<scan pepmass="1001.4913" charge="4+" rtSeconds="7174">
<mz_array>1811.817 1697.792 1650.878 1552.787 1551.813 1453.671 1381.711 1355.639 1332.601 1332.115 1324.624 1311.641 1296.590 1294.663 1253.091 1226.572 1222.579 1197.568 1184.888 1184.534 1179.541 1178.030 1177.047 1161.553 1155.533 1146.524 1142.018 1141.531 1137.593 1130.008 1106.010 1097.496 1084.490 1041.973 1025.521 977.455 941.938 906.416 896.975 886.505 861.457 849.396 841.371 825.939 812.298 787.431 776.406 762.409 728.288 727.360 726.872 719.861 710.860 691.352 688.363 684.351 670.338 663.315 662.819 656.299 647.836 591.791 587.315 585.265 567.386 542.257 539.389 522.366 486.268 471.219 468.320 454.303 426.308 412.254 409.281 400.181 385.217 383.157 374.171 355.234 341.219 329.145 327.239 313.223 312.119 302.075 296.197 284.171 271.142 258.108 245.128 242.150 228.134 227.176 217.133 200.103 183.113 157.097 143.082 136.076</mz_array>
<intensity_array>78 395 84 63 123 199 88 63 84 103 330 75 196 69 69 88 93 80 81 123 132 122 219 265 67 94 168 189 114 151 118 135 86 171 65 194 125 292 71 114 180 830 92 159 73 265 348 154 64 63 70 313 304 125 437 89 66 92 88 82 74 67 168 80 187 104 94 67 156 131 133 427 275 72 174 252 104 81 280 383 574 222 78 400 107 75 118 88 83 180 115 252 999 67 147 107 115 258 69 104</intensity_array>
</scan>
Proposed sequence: VGALLLC[Carbamidomethyl]DMAHISGLVAAQEAANPFEYC[Carbamidomethyl]DVVTTTTHK [0.99]
Modifications: carbamidomethylation on C7 and carbamidomethylation on C28 | Molecular formula: C174H276N46O56S3 | Calculated mass: 4001.9325 Da | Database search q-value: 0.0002 | Neutral mass: 4001.936 Da
What each peak is: 136.076 Y immonium, 143.082 int(AA), 157.097 b2, 200.103 int(AQ), 217.133 int(PF-28), 227.176 int(LL), 228.134 b3, 242.150 int(GAL), 245.128 int(PF), 258.108 int(QE), 271.142 int(AAQ), 284.171 y2, 313.223 a4, 329.145 int(AQE), 341.219 b4, 355.234 int(GALL), 374.171 int(PFE), 385.217 y3, 400.181 int(AAQE), 426.308 a5, 454.303 b5, 486.268 y4, 539.389 a6, 567.386 b6, 587.315 y5, 647.836 b12^2, 662.819 y11^2, 663.315 y11^2 isotope, 688.363 y6, 691.352 b13^2, 710.860 b14-18^2, 719.861 b14^2, 776.406 b15^2, 787.431 y7, 812.298 int(PFEYC[Carbamidomethyl]D), 825.939 b16^2, 849.396 y14^2, 861.457 b17^2, 886.505 y8, 896.975 b18^2, 906.416 y15^2, 941.938 y16^2, 977.455 y17^2, 1025.521 b20^2, 1041.973 y18^2, 1097.496 y19-17^2, 1106.010 y19^2, 1141.531 y20^2, 1161.553 y10, 1177.047 y21^2, 1226.572 y22^2, 1294.663 b12, 1311.641 y24^2, 1324.624 y11, 1381.711 b13, 1453.671 y12, 1551.813 b15, 1650.878 b16, 1697.792 y14, 1811.817 y15

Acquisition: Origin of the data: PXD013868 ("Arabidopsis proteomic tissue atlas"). Organism of origin: Arabidopsis thaliana. Proteins were cut into peptides with trypsin. Precursors were fragmented using HCD; instrument: Q Exactive HF.